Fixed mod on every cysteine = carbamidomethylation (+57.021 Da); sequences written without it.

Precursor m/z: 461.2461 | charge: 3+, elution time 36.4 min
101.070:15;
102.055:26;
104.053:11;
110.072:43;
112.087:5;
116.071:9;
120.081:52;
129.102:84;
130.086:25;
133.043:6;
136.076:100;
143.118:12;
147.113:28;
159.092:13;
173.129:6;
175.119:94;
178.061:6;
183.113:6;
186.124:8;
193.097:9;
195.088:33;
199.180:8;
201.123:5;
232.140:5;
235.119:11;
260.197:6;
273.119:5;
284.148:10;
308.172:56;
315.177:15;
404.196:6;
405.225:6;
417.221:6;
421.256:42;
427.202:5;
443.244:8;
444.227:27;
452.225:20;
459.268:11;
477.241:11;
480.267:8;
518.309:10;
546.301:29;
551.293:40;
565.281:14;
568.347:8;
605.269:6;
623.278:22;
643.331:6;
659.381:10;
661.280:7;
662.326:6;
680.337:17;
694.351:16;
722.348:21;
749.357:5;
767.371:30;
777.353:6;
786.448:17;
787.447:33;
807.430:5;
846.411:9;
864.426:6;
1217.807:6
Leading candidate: GHLIPPSEVNYR (0.99)
Monoisotopic mass: 1380.7150 Da
Precursor error: +1.1 ppm
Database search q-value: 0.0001
From protein: S-methyl-5'-thioadenosine phosphorylase (I0B503)
Protein positions: 58-69
Protein's organism: Schistosoma mansoni
Residues whose order the peaks leave open: G1-H2, N10-Y11
Peak labels: y1+ +R = 175.119; y3+ +NY = 452.225; y4+ +V = 551.293; y5+ +E = 680.337; y6+ +S = 767.371; y7+ +P = 864.426; b2+ +GH = 195.088; b3+ +L = 308.172; b4+ +I = 421.256; b5+ +P = 518.309; y5-H2O+ = 662.326; y6-H2O+ = 749.357; y7-H2O+ = 846.411; immonium E = 102.055; immonium H = 110.072; immonium R-NH3 = 112.087; immonium Y = 136.076

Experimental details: The analysed material came from Schistosoma mansoni. The sample: material: esophageal fragment; time: adult, 45 days after mouse infection. Proteins were cut into peptides with trypsin.